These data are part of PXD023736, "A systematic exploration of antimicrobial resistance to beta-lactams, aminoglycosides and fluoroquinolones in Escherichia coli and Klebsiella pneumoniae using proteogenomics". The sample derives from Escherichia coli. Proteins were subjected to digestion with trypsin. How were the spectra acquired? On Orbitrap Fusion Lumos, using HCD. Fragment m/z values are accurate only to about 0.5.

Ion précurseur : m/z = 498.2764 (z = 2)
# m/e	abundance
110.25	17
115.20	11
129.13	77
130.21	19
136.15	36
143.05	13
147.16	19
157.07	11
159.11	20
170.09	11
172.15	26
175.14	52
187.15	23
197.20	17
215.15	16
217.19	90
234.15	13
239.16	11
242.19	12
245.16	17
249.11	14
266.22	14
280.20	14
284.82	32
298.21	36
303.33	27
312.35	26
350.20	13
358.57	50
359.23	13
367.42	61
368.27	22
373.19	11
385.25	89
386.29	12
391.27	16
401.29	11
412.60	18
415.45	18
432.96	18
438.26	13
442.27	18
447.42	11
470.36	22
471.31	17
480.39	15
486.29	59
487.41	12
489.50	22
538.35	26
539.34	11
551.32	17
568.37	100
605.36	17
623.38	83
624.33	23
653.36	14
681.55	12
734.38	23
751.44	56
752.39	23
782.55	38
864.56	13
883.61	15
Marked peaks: y1 = 175.14, y3 = 385.25, y4 = 486.29, y5 = 623.38, y5^2 = 312.35, y6 = 751.44, y7 = 864.56, y7^2 = 432.96, b2 = 245.16, b3 = 373.19, y1-H2O = 157.07, y5-H2O = 605.36, y6-NH3 = 734.38, a2 = 217.19, precursor-H2O^2 = 489.50, y3 isotope = 386.29, y4 isotope = 487.41, y5 isotope = 624.33, y6 isotope = 752.39
What it could be: {"MLQHTPIR": 0.99}
PTMs: none; Elemental formula: C43H74N14O11S; Precursor mass error: +0.0 ppm; Matched intensity: 39%; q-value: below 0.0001; From protein: 7alpha-hydroxysteroid dehydrogenase (hdhA, P0AET9); Protein positions: 209-216; Organism: Escherichia coli; Precursor neutral mass: 994.538 Da; Residues whose order the peaks leave open: P6-I7